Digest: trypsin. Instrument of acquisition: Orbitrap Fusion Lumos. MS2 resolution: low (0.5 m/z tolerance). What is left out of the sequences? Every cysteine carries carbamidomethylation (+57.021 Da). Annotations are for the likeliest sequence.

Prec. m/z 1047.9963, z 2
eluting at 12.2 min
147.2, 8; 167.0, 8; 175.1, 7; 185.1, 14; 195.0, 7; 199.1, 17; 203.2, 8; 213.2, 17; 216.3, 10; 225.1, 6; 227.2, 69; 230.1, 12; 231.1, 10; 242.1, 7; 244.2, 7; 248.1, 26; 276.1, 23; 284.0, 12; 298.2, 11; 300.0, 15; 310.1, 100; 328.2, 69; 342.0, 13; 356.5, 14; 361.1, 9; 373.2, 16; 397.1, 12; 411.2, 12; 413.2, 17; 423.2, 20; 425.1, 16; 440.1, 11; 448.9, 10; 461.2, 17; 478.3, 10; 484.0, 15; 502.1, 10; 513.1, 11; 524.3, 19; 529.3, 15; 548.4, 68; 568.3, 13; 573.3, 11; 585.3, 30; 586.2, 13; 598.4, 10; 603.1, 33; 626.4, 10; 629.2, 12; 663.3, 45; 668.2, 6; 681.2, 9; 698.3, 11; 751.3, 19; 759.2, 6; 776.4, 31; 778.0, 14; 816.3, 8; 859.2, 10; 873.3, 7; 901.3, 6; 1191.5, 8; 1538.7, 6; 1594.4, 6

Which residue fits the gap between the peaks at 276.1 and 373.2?
Subtraction gives 97.1, which matches the residue mass of proline (P) (97.1).

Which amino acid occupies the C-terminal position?
K = lysine.

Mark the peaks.
y5 (548.4); y6 (663.3); b5 (603.1); y7 (776.4); b5-H2O (585.3); y2 or a2 (248.1); b2 (276.1); y4 (461.2); b3 (373.2); b4-H2O (484.0); b5-H2O iso1 (586.2); y2-H2O (230.1); b6-H2O (698.3); b4 (502.1); y12 (1191.5); y1 (147.2); y18-H2O²⁺ (901.3); y7-NH3 (759.2)

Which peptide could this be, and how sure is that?
CDPETITSAGSSLLDSNVTK
Posterior probability: 0.99
Close rivals: -

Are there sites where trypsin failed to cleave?
Count: 0.

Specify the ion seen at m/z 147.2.
The ion observed at m/z 147.2 is y1. It represents the last residue (K), charge 1+.

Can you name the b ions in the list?
b2, b3, b4 and b5.